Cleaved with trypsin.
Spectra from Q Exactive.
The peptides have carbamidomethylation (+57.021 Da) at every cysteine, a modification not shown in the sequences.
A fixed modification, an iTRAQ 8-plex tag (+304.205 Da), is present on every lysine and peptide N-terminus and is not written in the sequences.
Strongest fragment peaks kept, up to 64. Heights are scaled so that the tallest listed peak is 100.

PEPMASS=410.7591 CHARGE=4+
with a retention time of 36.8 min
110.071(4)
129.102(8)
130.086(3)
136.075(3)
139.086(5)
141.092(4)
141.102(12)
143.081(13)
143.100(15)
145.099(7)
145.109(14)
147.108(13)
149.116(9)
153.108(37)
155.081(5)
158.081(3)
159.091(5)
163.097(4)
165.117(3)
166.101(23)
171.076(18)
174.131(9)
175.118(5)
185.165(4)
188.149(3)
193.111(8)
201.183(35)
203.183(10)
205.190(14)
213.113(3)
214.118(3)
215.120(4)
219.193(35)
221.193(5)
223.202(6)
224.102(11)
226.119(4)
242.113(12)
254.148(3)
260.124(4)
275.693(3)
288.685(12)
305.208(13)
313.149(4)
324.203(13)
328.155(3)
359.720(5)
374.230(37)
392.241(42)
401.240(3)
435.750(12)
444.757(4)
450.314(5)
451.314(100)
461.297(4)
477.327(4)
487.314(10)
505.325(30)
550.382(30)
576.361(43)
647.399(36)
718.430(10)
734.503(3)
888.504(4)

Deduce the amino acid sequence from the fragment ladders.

From precursor m/z 410.7591 and charge 4+, the neutral mass comes to 1639.007 Da.

For the y series, read from the C-terminus and start from water plus a proton (19.018):
y1 451.314: +432.296 = K(+304.21)
y2 550.382: +99.068 = V
y4 734.503: +184.121 = perhaps A + L/I (order unknown)
From the last y ion up to MH+: 905.51 = an open gap

b series | from N-terminus | start H+ (1.007):
b1 392.241: +391.234 = S with the terminal +304.21
b2 505.325: +113.084 = L/I
b3 576.361: +71.036 = A
b4 647.399: +71.038 = A
b5 718.430: +71.031 = A

Given the precursor mass, the b ion at 718.430 and the y ion at 734.503 break bonds that are 188.09 apart: perhaps S + T (order unknown)

These steps get as far as SLAAA[188.09][184.121]VK, leaving the gaps open. Each L may be isoleucine.

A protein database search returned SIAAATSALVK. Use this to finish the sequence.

188.09: TS, 188.080 by calculation
184.121: AL, 184.121 by calculation
Peptide mass: 1639.013 Da (calculated).

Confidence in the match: confident
Peak assignments: 451.314 = y1, 576.361 = b3, 392.241 = b1, 647.399 = b4, 505.325 = b2, 550.382 = y2, 305.208 = intact tag, 242.113 = ATS-H2O internal, 718.430 = b5, 487.314 = b2-H2O, 260.124 = ATS internal, 477.327 = a2, 888.504 = b7-H2O, 214.118 = AAA internal, 275.693 = y2 2+, 734.503 = y4